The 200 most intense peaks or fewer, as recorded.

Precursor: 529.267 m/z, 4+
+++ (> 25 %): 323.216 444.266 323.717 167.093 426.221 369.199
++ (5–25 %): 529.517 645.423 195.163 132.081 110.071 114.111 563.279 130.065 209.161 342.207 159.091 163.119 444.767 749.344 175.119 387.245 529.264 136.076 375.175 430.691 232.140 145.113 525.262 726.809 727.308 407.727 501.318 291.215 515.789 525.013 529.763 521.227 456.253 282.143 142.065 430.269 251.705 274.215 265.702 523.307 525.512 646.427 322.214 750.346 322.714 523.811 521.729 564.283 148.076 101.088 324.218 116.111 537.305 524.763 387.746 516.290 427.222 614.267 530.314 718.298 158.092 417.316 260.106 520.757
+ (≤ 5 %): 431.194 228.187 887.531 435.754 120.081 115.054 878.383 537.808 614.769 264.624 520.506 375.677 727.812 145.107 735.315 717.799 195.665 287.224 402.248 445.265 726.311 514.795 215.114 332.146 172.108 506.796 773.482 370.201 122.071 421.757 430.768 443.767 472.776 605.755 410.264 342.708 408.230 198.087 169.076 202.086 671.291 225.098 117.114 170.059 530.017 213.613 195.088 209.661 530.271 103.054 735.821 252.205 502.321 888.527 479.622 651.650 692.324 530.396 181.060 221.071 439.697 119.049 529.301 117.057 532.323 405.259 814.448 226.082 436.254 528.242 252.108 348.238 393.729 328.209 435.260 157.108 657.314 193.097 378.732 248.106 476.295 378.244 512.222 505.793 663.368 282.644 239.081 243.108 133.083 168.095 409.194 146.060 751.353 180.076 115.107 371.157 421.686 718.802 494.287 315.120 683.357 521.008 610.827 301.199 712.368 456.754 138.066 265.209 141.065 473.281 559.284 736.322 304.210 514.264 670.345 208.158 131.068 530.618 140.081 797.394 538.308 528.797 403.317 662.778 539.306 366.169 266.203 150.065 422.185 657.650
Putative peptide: (+144.10)-K(+144.10)IDQNWYEGEHH(+57.02)GR (0.60); or (+144.10)-K(+144.10)IDQNWYEGEH(+57.02)HGR (0.25)
The doubt is over which residue is modified.
Neutral mass: 2113.039 Da
Peak assignments (first sequence):
  110.071 H immonium
  114.111 reporter ion
  115.107 reporter ion
  116.111 reporter ion
  117.114 reporter ion
  136.076 Y immonium
  157.108 y1-H2O
  158.092 y1-NH3
  159.091 W immonium
  175.119 y1
  209.161 b1 2+
  209.661 b1 2+ M+1
  213.613 y3 2+
  215.114 y2-NH3
  232.140 y2
  243.108 int QN
  252.108 int H(+57.02)G
  265.702 b2 2+
  266.203 b2 2+ M+1
  282.143 y4 2+
  282.644 y4 2+ M+1
  323.216 b3 2+
  323.717 b3 2+ M+1
  324.218 b3 2+ M+2
  332.146 int HH(+57.02)
  366.169 y6-H2O 2+
  375.175 y6 2+
  375.677 y6 2+ M+1
  378.732 b4-NH3 2+
  387.245 b4 2+
  387.746 b4 2+ M+1
  409.194 y3-NH3
  426.221 y3
  427.222 y3 M+1
  430.691 y7-H2O 2+
  431.194 y7-H2O 2+ M+1
  435.260 b5-H2O 2+
  435.754 b5-NH3 2+
  436.254 b5-NH3 2+ M+1
  439.697 y7 2+
  444.266 b5 2+
  444.767 b5 2+ M+1
  445.265 b5 2+ M+2
  512.222 y8-H2O 2+
  521.227 y8 2+
  521.729 y8 2+ M+1
  524.763 prec-H2O 4+
  525.013 prec-NH3 4+
  525.262 prec-NH3 4+ M+1
  525.512 prec-NH3 4+ M+2
  529.264 prec 4+
  529.517 prec 4+ M+1
  529.763 prec 4+ M+2
  530.017 prec 4+ M+3
  537.305 b6 2+
  537.808 b6 2+ M+1
  538.308 b6 2+ M+2
  563.279 y4
  564.283 y4 M+1
  605.755 y9-NH3 2+
  614.267 y9 2+
  614.769 y9 2+ M+1
  645.423 b3
  646.427 b3 M+1
  662.778 y10-NH3 2+
  671.291 y10 2+
  683.357 b8 2+
  692.324 y5
  726.311 y11-H2O 2+
  726.809 y11-NH3 2+
  727.308 y11-NH3 2+ M+1
  727.812 y11-NH3 2+ M+2
  735.315 y11 2+
  735.821 y11 2+ M+1
  736.322 y11 2+ M+2
  749.344 y6
  750.346 y6 M+1
  751.353 y6 M+2
  773.482 b4
  878.383 y7
  887.531 b5
  888.527 b5 M+1

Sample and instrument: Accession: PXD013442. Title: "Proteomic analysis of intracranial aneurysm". The biological material was derived from Homo sapiens. Sample details: material: brain vessel tissue; groups in itraq mix: control and three intracranial aneurysm subgroups (pooled). Enzymatic digestion was performed using trypsin. Instrument: LTQ Orbitrap (fragmentation by HCD).